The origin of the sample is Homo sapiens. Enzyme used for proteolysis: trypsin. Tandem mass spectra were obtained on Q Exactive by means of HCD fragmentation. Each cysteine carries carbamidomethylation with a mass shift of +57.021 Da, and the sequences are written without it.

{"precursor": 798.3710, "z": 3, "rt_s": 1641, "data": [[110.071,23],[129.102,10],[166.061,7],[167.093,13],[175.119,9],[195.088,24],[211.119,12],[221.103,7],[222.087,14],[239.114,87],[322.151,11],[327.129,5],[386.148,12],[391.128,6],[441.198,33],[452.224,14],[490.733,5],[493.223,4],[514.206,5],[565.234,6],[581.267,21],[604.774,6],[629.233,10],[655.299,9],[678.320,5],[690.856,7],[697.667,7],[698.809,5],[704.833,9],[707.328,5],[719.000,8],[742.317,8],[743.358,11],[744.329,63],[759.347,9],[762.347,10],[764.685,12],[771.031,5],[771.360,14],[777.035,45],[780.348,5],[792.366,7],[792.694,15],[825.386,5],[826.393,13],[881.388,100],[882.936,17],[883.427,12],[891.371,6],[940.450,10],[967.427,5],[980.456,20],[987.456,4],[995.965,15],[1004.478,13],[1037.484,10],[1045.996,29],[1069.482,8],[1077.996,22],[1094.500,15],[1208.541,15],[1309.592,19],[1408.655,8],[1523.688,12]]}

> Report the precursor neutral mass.
Take the m/z, subtract 1.00728, multiply what remains by 3, and you get 2392.091 Da.

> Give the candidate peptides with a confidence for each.
THM(ox)QDLKDVTNNVHYENYR, 99%

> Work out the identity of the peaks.
y6 (881.388), b2 (239.114), y5 (744.329), parent-CH4SO+++ (777.035), y6++ (441.198), y17-CH4SO++ (1045.996), H immonium (110.071), y17++ (1077.996), y4 (581.267), y7 (980.456), y10 (1309.592), y14++ (882.936), parent-NH3+++ (792.694), y16-NH3++ (995.965), y8 (1094.500), y9 (1208.541), y3 (452.224), y13++ (826.393), y16++ (1004.478), a2 (211.119), y18+++ (764.685), b3 (386.148), y12 (1523.688), b3-CH4SO (322.151), y15++ (940.450), y12++ (762.347), b5 (629.233), y11++ (704.833), y10++ (655.299), y1 (175.119), b6 (742.317), y17+++ (719.000), y11 (1408.655), y17-NH3++ (1069.482), b2-H2O (221.103), parent-H2O+++ (792.366), M(ox)QD internal (391.128), b5-CH4SO (565.234), y9++ (604.774), b12++ (707.328), b8-H2O (967.427), b12-NH3++ (698.809), y7++ (490.733), b6-CH4SO (678.320), b4 (514.206), b14++ (825.386), b8++ (493.223)